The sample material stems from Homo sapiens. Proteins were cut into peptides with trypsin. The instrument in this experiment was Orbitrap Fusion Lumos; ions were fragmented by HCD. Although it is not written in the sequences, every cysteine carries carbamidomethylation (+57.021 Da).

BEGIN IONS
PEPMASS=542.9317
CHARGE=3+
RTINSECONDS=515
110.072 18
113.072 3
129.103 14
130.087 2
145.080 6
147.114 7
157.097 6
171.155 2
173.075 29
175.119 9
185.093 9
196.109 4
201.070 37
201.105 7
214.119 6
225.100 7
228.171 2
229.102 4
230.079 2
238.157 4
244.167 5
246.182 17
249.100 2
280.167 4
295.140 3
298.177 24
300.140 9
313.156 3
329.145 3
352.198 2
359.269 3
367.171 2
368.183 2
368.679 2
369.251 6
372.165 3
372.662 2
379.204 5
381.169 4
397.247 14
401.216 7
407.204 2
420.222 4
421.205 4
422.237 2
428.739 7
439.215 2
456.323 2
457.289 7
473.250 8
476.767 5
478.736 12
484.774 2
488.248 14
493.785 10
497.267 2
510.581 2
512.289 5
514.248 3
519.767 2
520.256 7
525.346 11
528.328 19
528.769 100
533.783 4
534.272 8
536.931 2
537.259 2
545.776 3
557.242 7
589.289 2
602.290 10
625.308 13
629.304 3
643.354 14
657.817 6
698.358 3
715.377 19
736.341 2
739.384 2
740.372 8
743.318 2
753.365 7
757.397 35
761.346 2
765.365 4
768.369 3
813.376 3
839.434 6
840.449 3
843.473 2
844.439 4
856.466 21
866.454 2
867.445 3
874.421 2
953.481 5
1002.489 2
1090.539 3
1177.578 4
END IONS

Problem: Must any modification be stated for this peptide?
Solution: No modification to report.

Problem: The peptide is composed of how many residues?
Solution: It has 14 residues.

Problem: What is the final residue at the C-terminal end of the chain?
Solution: R, arginine.

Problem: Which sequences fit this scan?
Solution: PSQHSHSIQHSPER (0.99)

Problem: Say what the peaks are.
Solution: 110.07 imm. H; 157.10 a2; 175.12 y1; 185.09 b2; 295.14 b3-H2O; 313.16 b3; 329.15 b6-NH3++; 368.18 y6-H2O++; 368.68 y6-NH3++; 372.17 b7-H2O++; 372.66 b7-NH3++; 381.17 b7++; 401.22 y3; 488.25 y4; 510.58 y13+++; 536.93 parent-H2O+++; 537.26 parent-NH3+++; 545.78 y9++; 589.29 y10++; 625.31 y5; 657.82 y11++; 736.34 y6-NH3; 743.32 b7-H2O; 753.37 y6; 761.35 b7; 765.37 y13++; 866.45 y7; 874.42 b8; 953.48 y8; 1002.49 b9; 1090.54 y9; 1177.58 y10